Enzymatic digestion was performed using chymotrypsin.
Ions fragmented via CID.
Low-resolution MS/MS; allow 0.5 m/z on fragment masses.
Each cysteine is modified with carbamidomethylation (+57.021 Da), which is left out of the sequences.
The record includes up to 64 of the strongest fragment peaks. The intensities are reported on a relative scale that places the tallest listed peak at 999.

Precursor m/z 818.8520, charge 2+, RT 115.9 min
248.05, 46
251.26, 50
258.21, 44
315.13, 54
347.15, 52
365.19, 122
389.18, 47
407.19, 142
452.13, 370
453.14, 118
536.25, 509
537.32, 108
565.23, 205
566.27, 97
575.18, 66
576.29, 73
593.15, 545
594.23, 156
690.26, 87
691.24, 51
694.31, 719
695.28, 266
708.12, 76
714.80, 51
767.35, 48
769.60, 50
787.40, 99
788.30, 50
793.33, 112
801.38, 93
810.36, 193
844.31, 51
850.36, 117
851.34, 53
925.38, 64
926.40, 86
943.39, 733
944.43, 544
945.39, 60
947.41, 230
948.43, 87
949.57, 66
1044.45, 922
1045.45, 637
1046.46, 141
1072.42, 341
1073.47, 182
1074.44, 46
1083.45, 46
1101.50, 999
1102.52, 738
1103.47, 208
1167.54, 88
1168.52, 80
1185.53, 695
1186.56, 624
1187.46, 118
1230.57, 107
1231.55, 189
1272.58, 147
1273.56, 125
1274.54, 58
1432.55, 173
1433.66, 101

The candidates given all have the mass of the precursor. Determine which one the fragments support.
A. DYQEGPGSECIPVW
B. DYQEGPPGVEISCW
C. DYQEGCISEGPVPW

B

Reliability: 99%
Peak annotations:
347.15	y2-H2O
365.19	y2
389.18	b3-H2O
407.19	b3
452.13	y3
453.14	y3 iso1
536.25	b4
537.32	b4 iso1
565.23	y4
566.27	y4 iso1
575.18	b5-H2O
576.29	b5-NH3
593.15	b5
594.23	b5 iso1
690.26	b6
691.24	b6 iso1
694.31	y5
695.28	y5 iso1
787.40	b7
788.30	b7 iso1
793.33	y6
844.31	b8
850.36	y7
851.34	y7 iso1
925.38	b9-H2O
926.40	b9-NH3
943.39	b9
944.43	b9 iso1
947.41	y8
948.43	y8 iso1
1044.45	y9
1045.45	y9 iso1
1072.42	b10
1073.47	b10 iso1
1083.45	y10-H2O
1101.50	y10
1102.52	y10 iso1
1167.54	b11-H2O
1185.53	b11
1186.56	b11 iso1
1230.57	y11
1272.58	b12
1273.56	b12 iso1
1432.55	b13
1433.66	b13 iso1